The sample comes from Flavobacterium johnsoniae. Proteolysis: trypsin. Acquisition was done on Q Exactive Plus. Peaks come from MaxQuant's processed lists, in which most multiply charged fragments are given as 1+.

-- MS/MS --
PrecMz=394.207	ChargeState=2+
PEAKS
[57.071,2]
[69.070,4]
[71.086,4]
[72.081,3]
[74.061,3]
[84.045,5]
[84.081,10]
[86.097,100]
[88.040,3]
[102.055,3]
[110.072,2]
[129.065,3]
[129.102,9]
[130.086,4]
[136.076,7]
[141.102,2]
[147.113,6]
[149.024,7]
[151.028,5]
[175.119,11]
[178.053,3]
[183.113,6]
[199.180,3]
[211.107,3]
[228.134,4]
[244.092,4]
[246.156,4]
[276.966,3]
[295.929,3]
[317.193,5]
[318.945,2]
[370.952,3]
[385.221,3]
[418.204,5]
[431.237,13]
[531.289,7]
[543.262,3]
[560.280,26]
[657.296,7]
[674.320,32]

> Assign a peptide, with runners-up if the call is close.
INENAAR
Certainty: 99%

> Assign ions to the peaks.
86.097  imm. L/I
674.320  y6
560.280  y5
431.237  y4
175.119  y1
657.296  y6-17
317.193  y3
84.045  imm. E-18
228.134  b2
244.092  internal NE
246.156  y2
211.107  b2-17
102.055  imm. E

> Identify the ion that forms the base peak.
The signal at m/z 86.097 is annotated imm. L/I: the immonium ion of leucine or isoleucine.

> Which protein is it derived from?
Alpha-mannosidase (BKM63_18900, A0A1J7CH82), residues 461 to 467; number of other genes with the same peptide: 1.